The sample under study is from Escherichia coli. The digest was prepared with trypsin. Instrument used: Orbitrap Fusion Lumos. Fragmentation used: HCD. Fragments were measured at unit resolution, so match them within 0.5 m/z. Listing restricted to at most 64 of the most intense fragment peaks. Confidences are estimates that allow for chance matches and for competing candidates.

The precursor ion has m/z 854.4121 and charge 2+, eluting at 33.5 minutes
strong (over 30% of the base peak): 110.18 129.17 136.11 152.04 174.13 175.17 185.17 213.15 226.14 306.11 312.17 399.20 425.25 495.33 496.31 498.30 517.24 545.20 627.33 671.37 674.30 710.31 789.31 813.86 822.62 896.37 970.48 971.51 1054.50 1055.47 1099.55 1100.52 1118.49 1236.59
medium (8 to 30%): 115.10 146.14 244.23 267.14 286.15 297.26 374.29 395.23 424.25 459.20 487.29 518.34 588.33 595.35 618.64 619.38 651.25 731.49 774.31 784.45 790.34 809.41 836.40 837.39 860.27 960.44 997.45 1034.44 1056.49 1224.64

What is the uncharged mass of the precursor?
Evaluating 2 × (m/z − 1.00728) gives 1706.810 Da.

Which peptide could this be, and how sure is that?
[Gln->pyro-Glu]-QAPQHEDALM[Oxidation]TLAQR [99%]

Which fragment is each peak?
- 110.18: Imm-H
- 175.17: y1+
- 286.15: y2-NH3+
- 374.29: y3+
- 395.23: b7++
- 487.29: y4+
- 545.20: b5+
- 588.33: y5+
- 651.25: y11++
- 674.30: b6+
- 789.31: b7+
- 860.27: b8+
- 1034.44: y9+

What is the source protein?
Trehalose-6-phosphate phosphatase (otsB, P31678), residues 135 to 149.